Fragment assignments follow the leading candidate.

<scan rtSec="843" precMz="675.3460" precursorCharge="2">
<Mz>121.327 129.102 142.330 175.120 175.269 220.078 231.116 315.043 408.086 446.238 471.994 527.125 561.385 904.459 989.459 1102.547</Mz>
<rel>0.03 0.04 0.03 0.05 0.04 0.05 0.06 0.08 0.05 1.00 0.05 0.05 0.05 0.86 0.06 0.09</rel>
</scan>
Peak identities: y1 +R 175.120, y4 +PSS 446.238, b2 +VM 231.116, b8 904.459, y9-NH3 989.459, y10-NH3 1102.547
Top candidate: VMITTSRDPSSR (good, 90%)
Formula: C54H96N18O20S; Calculated monoisotopic mass: 1348.6769 Da; Backbone bonds with an ion: 3 of 11; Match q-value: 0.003

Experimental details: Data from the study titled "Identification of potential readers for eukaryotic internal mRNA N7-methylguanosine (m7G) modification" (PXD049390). This one is from Homo sapiens. The sample: strain: HepG2; material: cell lysate; extract: biotinylated RNA probe streptavidin pull-down; fraction: gel band 06. Digestion enzyme: trypsin. The mass spectrometer used for acquisition was Orbitrap Fusion Lumos.